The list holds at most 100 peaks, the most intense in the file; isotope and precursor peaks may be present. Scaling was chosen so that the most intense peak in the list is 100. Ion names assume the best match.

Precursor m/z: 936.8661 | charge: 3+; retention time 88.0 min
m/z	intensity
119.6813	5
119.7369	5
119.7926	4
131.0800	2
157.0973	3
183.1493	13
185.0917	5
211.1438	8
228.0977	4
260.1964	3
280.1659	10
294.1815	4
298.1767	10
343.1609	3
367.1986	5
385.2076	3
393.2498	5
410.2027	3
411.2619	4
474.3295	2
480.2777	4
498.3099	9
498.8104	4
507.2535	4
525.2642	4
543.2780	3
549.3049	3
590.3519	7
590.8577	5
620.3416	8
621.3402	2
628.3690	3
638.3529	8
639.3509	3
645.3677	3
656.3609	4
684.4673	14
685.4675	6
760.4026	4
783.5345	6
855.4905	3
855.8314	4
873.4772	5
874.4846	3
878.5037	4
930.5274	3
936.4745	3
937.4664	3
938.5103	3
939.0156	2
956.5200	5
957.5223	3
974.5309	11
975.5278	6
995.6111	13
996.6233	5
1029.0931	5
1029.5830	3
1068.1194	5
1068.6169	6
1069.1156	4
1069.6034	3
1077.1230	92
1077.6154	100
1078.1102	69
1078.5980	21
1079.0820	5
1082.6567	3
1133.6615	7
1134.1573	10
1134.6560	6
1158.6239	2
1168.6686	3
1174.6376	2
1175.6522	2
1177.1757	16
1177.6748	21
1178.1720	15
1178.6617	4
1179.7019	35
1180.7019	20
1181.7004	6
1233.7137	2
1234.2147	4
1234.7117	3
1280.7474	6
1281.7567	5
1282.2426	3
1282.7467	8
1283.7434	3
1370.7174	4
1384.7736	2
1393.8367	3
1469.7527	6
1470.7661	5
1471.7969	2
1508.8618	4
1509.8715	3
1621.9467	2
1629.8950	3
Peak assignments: 260.1964 y2 +LK, 474.3295 y4 +TI, 684.4673 y6 +PL, 783.5345 y7 +V, 995.6111 y9 +PD, 498.3099 y9²⁺, 1082.6567 y10 +S, 1179.7019 y11 +P, 590.3519 y11²⁺, 1280.7474 y12 +T, 1393.8367 y13 +L, 1508.8618 y14 +D, 1621.9467 y15 +L, 930.5274 y17²⁺ +TH, 1077.1230 y20²⁺ +PPV, 1133.6615 y21²⁺ +L, 1177.1757 y22²⁺ +S, 1233.7137 y23²⁺ +I, 1282.2426 y24²⁺ +P, 343.1609 b4, 543.2780 b6 +IS, 656.3609 b7 +L, 1629.8950 b16, 1068.1194 y20-H2O²⁺, 1168.6686 y22-NH3²⁺, 228.0977 b3-H2O, 525.2642 b6-H2O, 638.3529 b7-H2O, 131.0800 a2, 628.3690 a7, 157.0973 internal SP-CO, 183.1493 internal PI-CO, 185.0917 internal SP, 211.1438 internal PI, 280.1659 internal SPI-H2O, 294.1815 internal PPV, 298.1767 internal SPI, 385.2076 internal SSPI, 411.2619 internal PISL, 498.8104 y9²⁺ 13C, 590.8577 y11²⁺ 13C, 639.3509 b7-H2O 13C, 685.4675 y6 13C, 996.6233 y9 13C, 1068.6169 y20-H2O²⁺ 13C, 1069.1156 y20-H2O²⁺ 13C2, 1077.6154 y20²⁺ 13C, 1078.1102 y20²⁺ 13C2, 1134.1573 y21²⁺ 13C, 1134.6560 y21²⁺ 13C2, 1177.6748 y22²⁺ 13C, 1178.1720 y22²⁺ 13C2, 1180.7019 y11 13C, 1181.7004 y11 13C2, 1234.2147 y23²⁺ 13C, 1234.7117 y23²⁺ 13C2, 1281.7567 y12 13C, 1282.7467 y24²⁺ 13C, 1509.8715 y14 13C
Interpretation: ASSPISLPPVTHLDLTPSPDVPLTILK, probability 99%
Mass error: +2.9 ppm
Share of listed intensity explained: 78%
From protein: Legumain (Lgmn, O89017)

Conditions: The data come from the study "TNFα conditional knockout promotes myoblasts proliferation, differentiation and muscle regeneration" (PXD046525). The sample was sourced from Mus musculus. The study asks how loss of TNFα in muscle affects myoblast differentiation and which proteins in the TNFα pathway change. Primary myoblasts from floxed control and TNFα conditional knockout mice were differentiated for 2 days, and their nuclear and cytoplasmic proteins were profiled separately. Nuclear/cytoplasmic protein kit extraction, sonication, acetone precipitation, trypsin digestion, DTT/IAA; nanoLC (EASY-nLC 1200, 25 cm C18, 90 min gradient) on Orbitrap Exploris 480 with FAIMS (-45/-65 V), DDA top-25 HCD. Sample conditions: material: primary myoblasts; genotype: floxed control (Tnf flox); time: 2 days differentiation; extract: cytoplasmic protein fraction. Proteins were subjected to digestion with trypsin. The instrument in this experiment was Orbitrap Exploris 480; ions were fragmented by HCD.